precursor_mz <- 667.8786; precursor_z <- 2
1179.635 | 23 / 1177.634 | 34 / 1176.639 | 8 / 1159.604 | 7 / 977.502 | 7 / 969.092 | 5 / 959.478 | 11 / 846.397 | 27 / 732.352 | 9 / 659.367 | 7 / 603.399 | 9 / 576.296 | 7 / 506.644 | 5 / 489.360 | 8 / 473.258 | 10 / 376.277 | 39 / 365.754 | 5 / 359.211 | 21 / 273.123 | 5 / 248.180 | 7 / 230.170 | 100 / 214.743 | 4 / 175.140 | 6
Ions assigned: 230.170 [tag ion], 359.211 [b1], 376.277 [y1], 473.258 [b2], 489.360 [y2], 576.296 [a3], 603.399 [y3], 659.367 [precursor-NH3^2+], 732.352 [b4], 846.397 [b5], 959.478 [b6]
Ranking:
1) (+229.16)-ENMQNIK(+229.16) 98%
Modifications: a TMT 6/10/11-plex tag on the N-terminus and a TMT 6/10/11-plex tag on K7
Chemical formula: C51[13C]8H101N13[15N]2O17S
Calculated monoisotopic mass: 1333.7430 Da
Error: -0.2 ppm
Backbone bonds with an ion: 5 of 6
Protein match: Serine/threonine-protein kinase RIO2 (RIOK2, Q9BVS4)
Location: 535-541
Taxon: Homo sapiens

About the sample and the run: Organism of origin: Homo sapiens. Conditions of this sample: material: secretome (cell culture supernatant). For digestion, trypsin was used. The measurements were made on Q Exactive.